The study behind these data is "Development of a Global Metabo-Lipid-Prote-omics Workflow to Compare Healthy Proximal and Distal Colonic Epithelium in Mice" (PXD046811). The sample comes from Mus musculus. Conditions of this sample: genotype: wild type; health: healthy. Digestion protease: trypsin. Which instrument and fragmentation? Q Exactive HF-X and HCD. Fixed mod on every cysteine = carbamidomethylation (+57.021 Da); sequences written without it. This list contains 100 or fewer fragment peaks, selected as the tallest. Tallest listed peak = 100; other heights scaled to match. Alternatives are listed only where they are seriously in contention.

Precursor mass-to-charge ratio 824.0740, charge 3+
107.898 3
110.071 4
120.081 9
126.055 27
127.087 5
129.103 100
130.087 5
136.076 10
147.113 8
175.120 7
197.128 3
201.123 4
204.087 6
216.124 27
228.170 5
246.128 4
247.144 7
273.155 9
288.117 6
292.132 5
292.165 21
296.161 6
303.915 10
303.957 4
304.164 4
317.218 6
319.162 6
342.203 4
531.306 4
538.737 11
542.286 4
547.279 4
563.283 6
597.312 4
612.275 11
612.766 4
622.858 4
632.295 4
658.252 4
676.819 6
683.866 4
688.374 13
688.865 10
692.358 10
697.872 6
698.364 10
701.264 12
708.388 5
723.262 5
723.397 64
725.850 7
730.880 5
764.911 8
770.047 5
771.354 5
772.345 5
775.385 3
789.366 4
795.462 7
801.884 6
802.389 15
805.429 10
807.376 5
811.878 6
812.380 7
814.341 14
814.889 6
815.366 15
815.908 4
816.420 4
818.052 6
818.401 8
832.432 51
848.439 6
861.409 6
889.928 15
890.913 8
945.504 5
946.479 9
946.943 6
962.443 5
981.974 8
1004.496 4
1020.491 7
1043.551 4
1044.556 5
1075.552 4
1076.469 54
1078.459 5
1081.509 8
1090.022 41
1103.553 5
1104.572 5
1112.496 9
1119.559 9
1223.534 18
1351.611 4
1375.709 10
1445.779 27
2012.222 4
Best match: YKSEALGVGDVKFPSEMNAQGDK
ID confidence: 99%
Modifications: none
Precursor mass error: +6.3 ppm
Intensity explained: 43%
Source protein: Testin (Tes, P47226)
Location: 187-209
Precursor neutral mass: 2469.200 Da
Order not fixed by the main ion series: Y1-K2, S3-E4, G9-D10, P14-M17, N18-Q20, G21-D22
Interpreted peaks: 147.113: y1; 319.162: y3; 632.295: y6; 1076.469: y10; 538.737: y10^2; 1223.534: y11; 612.275: y11^2; 1351.611: y12; 725.850: y13^2; 811.878: y15^2; 861.409: y16^2; 889.928: y17^2; 946.479: y18^2; 981.974: y19^2; 1090.022: y21^2; 292.165: b2; 692.358: b6; 848.439: b8; 1020.491: b10; 1119.559: b11; 697.872: b13^2; 129.103: y1-18; 130.087: y1-17; 1081.509: y21-17^2; 688.865: b13-18^2; 818.052: p-18^3; 818.401: p-17^3; 288.117: int SEA; 120.081: immonium F; 136.076: immonium Y; 812.380: y15^2 13C